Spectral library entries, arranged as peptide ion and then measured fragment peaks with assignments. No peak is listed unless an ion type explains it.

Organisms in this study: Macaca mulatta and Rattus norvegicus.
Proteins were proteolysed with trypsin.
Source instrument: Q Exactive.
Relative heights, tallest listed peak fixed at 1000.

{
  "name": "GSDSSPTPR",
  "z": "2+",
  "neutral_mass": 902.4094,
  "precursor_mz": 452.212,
  "mz_values": [70.066,74.061,88.040,117.066,127.050,145.061,175.119,203.066,235.638,242.077,255.145,272.172,329.108,470.272,557.302,644.335,759.358],
  "intensity_values": [183,221,101,205,155,204,236,106,90,249,57,132,55,1000,356,330,199],
  "label": ["Imm-P","Imm-T","Imm-D","a2+","b2-H2O+","b2+","y1+","int(SD)","y4++","b3-H2O+","y2-NH3+","y2+","b4-H2O+","y4+","y5+","y6+","y7+"]
}
Confidence in the match: high

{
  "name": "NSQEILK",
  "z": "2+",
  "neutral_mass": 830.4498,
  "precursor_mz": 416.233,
  "mz_values": [60.045,84.045,84.081,86.097,87.056,101.071,101.108,102.055,129.102,130.086,147.113,174.087,184.073,202.081,260.196,373.280,502.323,613.353,717.413],
  "intensity_values": [46,141,1000,549,195,72,57,96,772,230,361,70,47,52,92,42,76,61,42],
  "label": ["Imm-S","Imm-E-H2O","Imm-K-NH3","Imm-L/I","a1+","Imm-Q","Imm-K","Imm-E","y1-H2O+","y1-NH3+","y1+","a2+","b2-H2O+","b2+","y2+","y3+","y4+","y5-NH3+","y6+"]
}
Confidence in the match: high